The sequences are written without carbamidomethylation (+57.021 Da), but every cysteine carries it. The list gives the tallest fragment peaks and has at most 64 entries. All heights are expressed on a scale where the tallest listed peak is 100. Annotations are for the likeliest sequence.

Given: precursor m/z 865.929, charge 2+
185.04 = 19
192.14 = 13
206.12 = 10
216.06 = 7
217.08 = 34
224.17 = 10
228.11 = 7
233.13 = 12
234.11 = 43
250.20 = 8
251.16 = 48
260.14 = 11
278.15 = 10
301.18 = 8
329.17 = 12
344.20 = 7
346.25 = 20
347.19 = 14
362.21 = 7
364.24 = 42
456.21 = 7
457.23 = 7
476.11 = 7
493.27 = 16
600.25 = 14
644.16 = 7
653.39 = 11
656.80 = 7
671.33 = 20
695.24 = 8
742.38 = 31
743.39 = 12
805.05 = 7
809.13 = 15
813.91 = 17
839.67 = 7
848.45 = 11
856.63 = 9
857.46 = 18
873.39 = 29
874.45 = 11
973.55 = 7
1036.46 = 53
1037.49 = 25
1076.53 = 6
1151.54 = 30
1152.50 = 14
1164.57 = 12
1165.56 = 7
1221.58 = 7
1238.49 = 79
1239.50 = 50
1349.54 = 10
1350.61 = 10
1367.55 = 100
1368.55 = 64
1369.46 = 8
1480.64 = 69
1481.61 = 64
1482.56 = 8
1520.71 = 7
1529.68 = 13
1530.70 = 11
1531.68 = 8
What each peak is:
- y1, 185.04
- y5, 600.25
- y6, 671.33
- y7, 742.38
- y8, 873.39
- y9, 1036.46
- y10, 1151.54
- y11, 1238.49
- y12, 1367.55
- y13, 1480.64
- y14++, 809.13
- b2, 251.16
- b3, 364.24
- b4, 493.27
- b6, 695.24
- y11-NH3, 1221.58
- y12-H2O, 1349.54
- y12-NH3, 1350.61
- b2-H2O, 233.13
- b2-NH3, 234.11
- b3-H2O, 346.25
- b4-NH3, 476.11
- b14-NH3, 1529.68
- b12++ or y6-H2O, 653.39
- precursor-H2O++, 856.63
- y7 isotope, 743.39
- y8 isotope, 874.45
- y9 isotope, 1037.49
- y10 isotope, 1152.50
- y11 isotope, 1239.50
- y12 isotope, 1368.55
- y13 isotope, 1481.61
- b14-NH3 isotope, 1530.70
Peptide candidates:
* NK(+8)LESDYMAASSQLR(+10), probability 0.99
PTMs: a heavy SILAC label on K2 and a heavy SILAC label on R15; Theoretical neutral mass: 1729.8424 Da; Explained intensity: 76%; Protein match: Structural maintenance of chromosomes protein 5 (SMC5, Q8IY18); Neutral mass: 1729.843 Da; Order not shown by the fragments: S11-L14

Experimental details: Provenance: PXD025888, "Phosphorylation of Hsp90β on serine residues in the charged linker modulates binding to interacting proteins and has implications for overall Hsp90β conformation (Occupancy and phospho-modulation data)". The sample comes from Homo sapiens. The experiment used Orbitrap Fusion as its mass spectrometer. The fragment scans are low resolution (about ±0.5 m/z).